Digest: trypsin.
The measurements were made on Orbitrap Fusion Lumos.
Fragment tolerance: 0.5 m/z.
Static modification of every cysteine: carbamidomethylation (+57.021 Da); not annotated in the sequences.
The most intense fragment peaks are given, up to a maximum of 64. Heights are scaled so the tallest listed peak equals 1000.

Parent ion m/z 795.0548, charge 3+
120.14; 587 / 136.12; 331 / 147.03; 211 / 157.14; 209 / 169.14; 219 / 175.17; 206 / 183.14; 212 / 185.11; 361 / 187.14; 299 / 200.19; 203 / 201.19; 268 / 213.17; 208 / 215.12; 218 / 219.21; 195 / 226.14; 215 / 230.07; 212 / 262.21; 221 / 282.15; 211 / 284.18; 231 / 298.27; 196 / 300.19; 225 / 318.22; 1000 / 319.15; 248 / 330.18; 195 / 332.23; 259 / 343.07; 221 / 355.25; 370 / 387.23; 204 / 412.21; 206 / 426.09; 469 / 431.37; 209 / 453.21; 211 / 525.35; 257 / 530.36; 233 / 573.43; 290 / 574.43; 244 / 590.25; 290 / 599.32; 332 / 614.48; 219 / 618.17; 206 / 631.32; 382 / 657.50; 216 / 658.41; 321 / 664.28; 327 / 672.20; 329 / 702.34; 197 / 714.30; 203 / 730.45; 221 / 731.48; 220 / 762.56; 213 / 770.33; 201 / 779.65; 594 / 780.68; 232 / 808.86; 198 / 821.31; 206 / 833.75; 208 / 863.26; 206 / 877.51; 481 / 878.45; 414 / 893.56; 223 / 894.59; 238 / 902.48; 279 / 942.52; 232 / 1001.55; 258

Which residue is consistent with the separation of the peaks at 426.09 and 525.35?
Between the peaks lies a gap of 99.26, matching valine (V), for which the residue mass is 99.07.

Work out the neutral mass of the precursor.
Multiplying (m/z − 1.00728) by 3 gives a neutral mass of 2382.143 Da.

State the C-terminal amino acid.
Lysine, symbol K.

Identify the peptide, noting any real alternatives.
[-17.0265]-QATAAVM[+15.9949]VSM[+15.9949]DDTAVFVTVVGQK
Match confidence: high

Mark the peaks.
120.14 = imm F, 147.03 = y1, 183.14 = b2, 284.18 = b3, 332.23 = y3, 355.25 = b4, 426.09 = b5, 431.37 = y4, 525.35 = b6, 530.36 = y5, 618.17 = b12^2, 631.32 = y6, 672.20 = b7, 730.45 = y7, 877.51 = y8